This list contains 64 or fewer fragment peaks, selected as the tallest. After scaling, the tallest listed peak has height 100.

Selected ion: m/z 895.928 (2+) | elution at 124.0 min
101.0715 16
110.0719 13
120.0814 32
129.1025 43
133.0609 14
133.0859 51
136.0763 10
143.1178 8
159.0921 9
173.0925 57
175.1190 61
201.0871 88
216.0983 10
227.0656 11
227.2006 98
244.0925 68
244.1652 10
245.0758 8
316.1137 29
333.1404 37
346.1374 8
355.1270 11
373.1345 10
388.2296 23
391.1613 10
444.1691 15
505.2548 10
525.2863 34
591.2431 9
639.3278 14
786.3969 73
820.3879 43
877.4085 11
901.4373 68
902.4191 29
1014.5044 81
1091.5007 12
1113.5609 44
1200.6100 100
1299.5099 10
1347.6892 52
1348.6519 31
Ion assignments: 175.1190 (y1) | 388.2296 (y3) | 525.2863 (y4) | 639.3278 (y5) | 786.3969 (y6) | 901.4373 (y7) | 1014.5044 (y8) | 1113.5609 (y9) | 1200.6100 (y10) | 1347.6892 (y11) | 201.0871 (b2) | 316.1137 (b3) | 444.1691 (b4) | 591.2431 (b5) | 173.0925 (a2) | 216.0983 (DQ-CO internal) | 227.0656 (ED-H2O internal) | 244.0925 (DQ internal) | 245.0758 (ED internal) | 355.1270 (EDQ-H2O internal) | 373.1345 (EDQ internal) | 391.1613 (DQF internal) | 101.0715 (immonium Q) | 110.0719 (immonium H) | 120.0814 (immonium F)
Hits:
  AEDQFSVIDFNHNVR: 99%
Mods: none; Elemental formula: C78H115N23O26; Calculated monoisotopic mass: 1789.8384 Da; Intensity explained: 68%; Bond coverage: 12 of 14; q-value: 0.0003; Order not shown by the fragments: A1-E2, N13-V14

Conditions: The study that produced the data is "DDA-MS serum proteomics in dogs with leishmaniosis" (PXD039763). Origin (species): Canis lupus familiaris. Recorded for this sample: material: serum; extract: SCX elution 100 mM NH4HCO3. Digestion was done with trypsin. Acquisition instrument: Q Exactive.